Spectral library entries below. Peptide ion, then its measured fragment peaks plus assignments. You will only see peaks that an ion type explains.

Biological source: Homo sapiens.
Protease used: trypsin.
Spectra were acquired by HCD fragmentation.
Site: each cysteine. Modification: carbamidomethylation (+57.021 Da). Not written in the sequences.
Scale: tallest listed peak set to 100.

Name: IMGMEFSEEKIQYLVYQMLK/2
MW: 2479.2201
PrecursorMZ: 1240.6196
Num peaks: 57
129.102 24 y1-H2O+
130.086 10 y1-NH3+
136.076 18 Imm-Y
147.113 22 y1+
189.069 17 internal MG
217.137 35 a2+
245.132 20 b2+
260.197 33 y2+
261.090 9 internal ME
292.129 44 internal QY
302.153 58 b3+
318.112 20 internal GME
320.110 10 internal MGM
391.197 11 internal VYQ
391.238 52 y3+
423.169 23 internal YQM
449.153 26 internal MGME
465.181 12 internal GMEF
493.193 8 internal EFSE
501.286 15 y4-H2O+
502.272 21 y4-NH3+
504.281 11 internal QYLV
519.297 41 y4+
534.246 9 a5+
562.237 19 b5+
682.360 100 y5+
709.305 12 b6+
781.429 47 y6+
793.865 13 b13++
850.408 14 b14++
894.513 32 y7+
899.943 9 b15++
900.444 12 b15++ 13C
925.379 10 b8+
960.004 13 y15++
1024.529 10 y16++
1054.422 17 b9+
1057.577 38 y8+
1118.558 25 y18++
1168.614 19 y9-NH3+
1182.521 17 b10+
1184.079 12 y19++
1184.572 20 y19++ 13C
1185.633 52 y9+
1232.116 23 prec-NH3++
1277.588 10 b11-H2O+
1295.603 34 b11+
1298.721 43 y10+
1423.667 18 b12+
1426.820 26 y11+
1555.853 24 y12+
1586.723 13 b13+
1684.901 14 y13+
1699.807 12 b14+
1771.931 25 y14+
1798.876 15 b15+
1919.011 14 y15+
Conf.: confident, 99%